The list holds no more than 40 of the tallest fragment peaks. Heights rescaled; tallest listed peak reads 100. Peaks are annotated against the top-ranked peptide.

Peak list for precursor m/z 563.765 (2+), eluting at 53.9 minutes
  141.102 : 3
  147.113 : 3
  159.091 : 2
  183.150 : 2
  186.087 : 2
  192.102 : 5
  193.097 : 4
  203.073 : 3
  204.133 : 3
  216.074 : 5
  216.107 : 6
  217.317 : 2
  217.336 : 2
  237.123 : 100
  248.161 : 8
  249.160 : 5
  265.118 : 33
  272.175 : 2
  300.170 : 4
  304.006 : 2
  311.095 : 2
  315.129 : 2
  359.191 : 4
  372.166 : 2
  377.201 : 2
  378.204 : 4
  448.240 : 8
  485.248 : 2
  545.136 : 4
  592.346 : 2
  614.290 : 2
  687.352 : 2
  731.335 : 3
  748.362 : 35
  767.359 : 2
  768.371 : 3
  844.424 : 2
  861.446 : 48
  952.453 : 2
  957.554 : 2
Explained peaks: 147.113 is y1 +K, 204.133 is y2 +G, 592.346 is y5 +FQI, 952.453 is y8 +DNM
Putative peptide: SSDNMFQIGK, probability 90%
Elemental formula: C47H75N13O17S; Matched intensity: 3%; Bond coverage: 4 of 9; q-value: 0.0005; Neutral mass: 1125.515 Da; Residues the ladder does not order: D3-M5, F6-I8

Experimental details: Taxon: Danio rerio. Outer segments isolated from dissected retinae, sucrose gradient enrichment, iST kit digestion (trypsin), iRT spike-in; nanoLC C18 (M-Class) on Q Exactive HF-X, DDA top20 HCD, label-free quantification. The sample: material: photoreceptor outer segments (retina); genotype: bbs1 knockout; time: adult, 5 months; extract: sucrose gradient enriched outer segments. enzyme=trypsin. Fragmentation method: HCD.